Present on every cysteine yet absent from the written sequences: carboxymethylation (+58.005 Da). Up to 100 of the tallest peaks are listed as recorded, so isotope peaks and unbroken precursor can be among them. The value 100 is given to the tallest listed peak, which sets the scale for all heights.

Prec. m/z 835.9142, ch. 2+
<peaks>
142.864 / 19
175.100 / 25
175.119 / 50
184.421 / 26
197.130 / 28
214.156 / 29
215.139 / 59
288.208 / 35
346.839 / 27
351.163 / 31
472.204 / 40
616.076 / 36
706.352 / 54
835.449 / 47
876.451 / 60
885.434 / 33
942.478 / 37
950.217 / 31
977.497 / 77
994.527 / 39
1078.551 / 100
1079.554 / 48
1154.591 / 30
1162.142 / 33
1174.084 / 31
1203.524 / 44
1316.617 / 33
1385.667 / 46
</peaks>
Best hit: ITASGYTTGIEVDSTR
Reliability: good, 90%
Formula: C70H115N19O28; Matched intensity: 45%; Bond coverage: 7 of 15; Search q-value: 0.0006; Source protein: E3 ubiquitin-protein ligase DTX3L (Dtx3l, Q3UIR3); Protein positions: 373-388; Species: Mus musculus
What each peak is:
ion	m/z
y1	175.119
y6	706.352
y8	876.451
y9	977.497
y10	1078.551
y13	1385.667
b2	215.139
b2-H2O	197.130
y10 isotope	1079.554

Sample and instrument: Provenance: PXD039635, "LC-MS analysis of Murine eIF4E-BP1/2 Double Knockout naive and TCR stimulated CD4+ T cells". The sample was obtained from Mus musculus. The sample: material: CD4+ T cells. Proteolysis was carried out with trypsin. The peptides were measured on Orbitrap Fusion.